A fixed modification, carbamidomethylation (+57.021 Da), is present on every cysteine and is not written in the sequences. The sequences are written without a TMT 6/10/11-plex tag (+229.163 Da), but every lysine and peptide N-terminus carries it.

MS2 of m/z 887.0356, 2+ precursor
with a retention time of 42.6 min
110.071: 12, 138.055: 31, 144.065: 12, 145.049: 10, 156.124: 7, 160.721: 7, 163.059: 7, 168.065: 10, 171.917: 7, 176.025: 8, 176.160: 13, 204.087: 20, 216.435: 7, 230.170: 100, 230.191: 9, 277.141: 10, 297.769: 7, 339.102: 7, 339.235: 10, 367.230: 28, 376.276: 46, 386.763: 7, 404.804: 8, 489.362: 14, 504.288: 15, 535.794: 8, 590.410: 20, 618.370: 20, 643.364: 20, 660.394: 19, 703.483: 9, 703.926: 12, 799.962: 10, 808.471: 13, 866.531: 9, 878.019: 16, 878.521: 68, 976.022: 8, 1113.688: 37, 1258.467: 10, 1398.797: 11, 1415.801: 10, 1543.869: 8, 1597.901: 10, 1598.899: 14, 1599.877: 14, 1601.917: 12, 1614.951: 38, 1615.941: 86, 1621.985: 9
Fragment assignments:
230.170,cleaved tag
878.521,precursor-NH3++
376.276,y1
1113.688,y8
367.230,b1
643.364,b3-NH3
590.410,y3
660.394,b3
504.288,b2
489.362,y2
110.071,immonium H
703.926,y10++
339.235,a1
703.483,y4
535.794,b7++
Top hit: HHRPGQQITLK (prob. 99%)
Monoisotopic mass: 1772.0575 Da; Intensity explained: 46%; Bonds covered: 7 of 10; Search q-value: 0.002; Taxon: Bos taurus; Observed mass: 1772.057 Da; Order not fixed by the main ion series: P4-Q7

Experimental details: Material from Bos taurus was analysed. Proteins were digested with trypsin. Acquisition instrument: Q Exactive.